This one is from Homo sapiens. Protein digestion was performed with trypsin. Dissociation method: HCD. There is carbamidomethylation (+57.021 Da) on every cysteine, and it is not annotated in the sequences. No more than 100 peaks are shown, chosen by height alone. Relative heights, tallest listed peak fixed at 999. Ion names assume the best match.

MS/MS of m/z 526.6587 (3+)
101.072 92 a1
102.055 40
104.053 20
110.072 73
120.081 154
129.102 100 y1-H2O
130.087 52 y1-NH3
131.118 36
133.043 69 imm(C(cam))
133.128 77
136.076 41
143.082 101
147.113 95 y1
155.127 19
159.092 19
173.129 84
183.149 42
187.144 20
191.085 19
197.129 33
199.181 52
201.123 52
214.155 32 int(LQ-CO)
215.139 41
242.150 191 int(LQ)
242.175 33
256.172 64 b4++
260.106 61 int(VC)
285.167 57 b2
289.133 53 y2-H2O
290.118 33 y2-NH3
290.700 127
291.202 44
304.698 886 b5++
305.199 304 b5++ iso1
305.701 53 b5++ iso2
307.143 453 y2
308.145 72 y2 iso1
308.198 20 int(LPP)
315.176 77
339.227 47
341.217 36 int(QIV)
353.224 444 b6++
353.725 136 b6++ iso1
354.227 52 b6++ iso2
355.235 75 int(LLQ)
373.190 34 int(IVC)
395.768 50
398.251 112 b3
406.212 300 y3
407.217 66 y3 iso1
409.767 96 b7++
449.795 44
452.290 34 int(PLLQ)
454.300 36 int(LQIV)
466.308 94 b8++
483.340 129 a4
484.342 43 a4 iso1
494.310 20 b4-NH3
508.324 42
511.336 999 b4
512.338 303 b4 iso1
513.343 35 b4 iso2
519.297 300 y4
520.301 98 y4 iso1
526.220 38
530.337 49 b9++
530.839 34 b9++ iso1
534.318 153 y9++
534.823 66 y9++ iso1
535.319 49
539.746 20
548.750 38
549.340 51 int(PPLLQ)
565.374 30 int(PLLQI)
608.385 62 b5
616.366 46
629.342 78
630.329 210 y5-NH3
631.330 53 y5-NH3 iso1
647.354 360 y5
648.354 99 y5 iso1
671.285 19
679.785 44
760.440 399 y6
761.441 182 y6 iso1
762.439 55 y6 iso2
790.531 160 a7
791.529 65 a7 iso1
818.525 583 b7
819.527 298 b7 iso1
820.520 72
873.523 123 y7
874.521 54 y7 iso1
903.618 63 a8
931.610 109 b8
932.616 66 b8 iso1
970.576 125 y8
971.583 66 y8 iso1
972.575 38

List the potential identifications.
QRLLPPLLQIVCK - 0.99